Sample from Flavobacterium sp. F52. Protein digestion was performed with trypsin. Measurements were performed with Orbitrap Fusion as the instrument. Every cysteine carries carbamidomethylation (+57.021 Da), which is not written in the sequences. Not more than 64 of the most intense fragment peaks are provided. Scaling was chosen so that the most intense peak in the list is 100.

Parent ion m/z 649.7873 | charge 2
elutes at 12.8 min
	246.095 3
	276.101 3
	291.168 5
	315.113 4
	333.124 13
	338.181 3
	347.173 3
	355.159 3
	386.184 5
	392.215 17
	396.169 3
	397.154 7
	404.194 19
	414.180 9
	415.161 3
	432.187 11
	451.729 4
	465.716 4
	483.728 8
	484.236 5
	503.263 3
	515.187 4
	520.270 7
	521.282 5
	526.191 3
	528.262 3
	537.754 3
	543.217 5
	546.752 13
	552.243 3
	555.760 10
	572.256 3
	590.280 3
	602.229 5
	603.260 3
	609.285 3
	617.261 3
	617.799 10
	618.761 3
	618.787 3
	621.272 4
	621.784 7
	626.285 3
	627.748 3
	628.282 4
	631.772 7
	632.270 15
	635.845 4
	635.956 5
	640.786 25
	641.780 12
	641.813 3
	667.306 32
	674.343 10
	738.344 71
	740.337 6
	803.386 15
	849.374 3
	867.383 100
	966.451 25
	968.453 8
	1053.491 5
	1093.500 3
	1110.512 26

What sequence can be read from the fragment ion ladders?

In neutral form, the 2+ precursor at m/z 649.7873 has a mass of 1297.560 Da.

Start at 19.018 (water plus a proton) and follow the y series from the C-terminus:
y ion 291.168: +272.150 = a gap that this step does not resolve
y ion 392.215: +101.047 = T
y ion 520.270: +128.055 = Q
y ion 667.306: +147.036 = M(+15.99)
y ion 738.344: +71.038 = A
y ion 867.383: +129.039 = E
y ion 966.451: +99.068 = V
y ion 1053.491: +87.040 = S
y ion 1110.512: +57.021 = G
MH+ - last y ion: 188.06 = possibly G + M

With a proton (1.007) as the starting point, the b ladder from the N-terminus reads:
b ion 246.095: +245.088 = possibly M + N
b ion 333.124: +87.029 = S
b ion 432.187: +99.063 = V
b ion 632.270: +200.083 = possibly A + E

These singly charged ions give only part of the sequence: <188.06>GSVEAM[Oxidation]QT<272.150>.

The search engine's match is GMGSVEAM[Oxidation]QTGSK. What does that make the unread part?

188.06: GM, 188.062 by calculation
272.150: GSK, 272.148 by calculation
Its calculated mass is 1297.564 Da, and the precursor gives 1297.560.

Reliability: 99%
Peak identities:
m/z 246.095: b3
m/z 276.101: internal M[Oxidation]Q
m/z 291.168: y3
m/z 315.113: b4-H2O
m/z 333.124: b4
m/z 392.215: y4
m/z 404.194: a5
m/z 414.180: b5-H2O
m/z 432.187: b5
m/z 451.729: y9-CH4SO++
m/z 483.728: y9++
m/z 520.270: y5
m/z 543.217: b6-H2O
m/z 546.752: y11-H2O++
m/z 555.760: y11++
m/z 621.272: y12++
m/z 632.270: b7
m/z 640.786: precursor-H2O++
m/z 667.306: y6
m/z 674.343: y7-CH4SO
m/z 738.344: y7
m/z 803.386: y8-CH4SO
m/z 849.374: y8-H2O
m/z 867.383: y8
m/z 966.451: y9
m/z 1053.491: y10
m/z 1093.500: y11-NH3
m/z 1110.512: y11